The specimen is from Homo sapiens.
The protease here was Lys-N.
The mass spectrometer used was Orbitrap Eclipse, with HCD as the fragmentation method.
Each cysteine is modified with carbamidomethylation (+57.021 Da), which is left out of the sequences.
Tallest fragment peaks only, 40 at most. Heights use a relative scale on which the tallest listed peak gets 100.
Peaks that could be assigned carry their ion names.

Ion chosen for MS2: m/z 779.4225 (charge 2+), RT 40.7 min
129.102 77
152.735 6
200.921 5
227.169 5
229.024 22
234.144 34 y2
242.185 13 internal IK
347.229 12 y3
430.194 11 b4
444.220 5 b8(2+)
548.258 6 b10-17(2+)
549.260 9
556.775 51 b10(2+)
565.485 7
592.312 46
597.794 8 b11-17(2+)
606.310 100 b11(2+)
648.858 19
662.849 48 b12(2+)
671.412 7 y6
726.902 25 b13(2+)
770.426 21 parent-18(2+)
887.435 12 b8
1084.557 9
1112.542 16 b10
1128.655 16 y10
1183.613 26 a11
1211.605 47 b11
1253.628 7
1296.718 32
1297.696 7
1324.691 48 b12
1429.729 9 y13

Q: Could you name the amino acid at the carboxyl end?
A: It is serine (S).

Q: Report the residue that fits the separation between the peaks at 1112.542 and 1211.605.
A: They sit 99.063 apart, and that matches valine (V) (residue mass 99.068).

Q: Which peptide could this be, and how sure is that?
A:
- KADDGRPFPQVIKS [confident]

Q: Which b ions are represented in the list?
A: b4, b8, b10, b11, b12 and b13.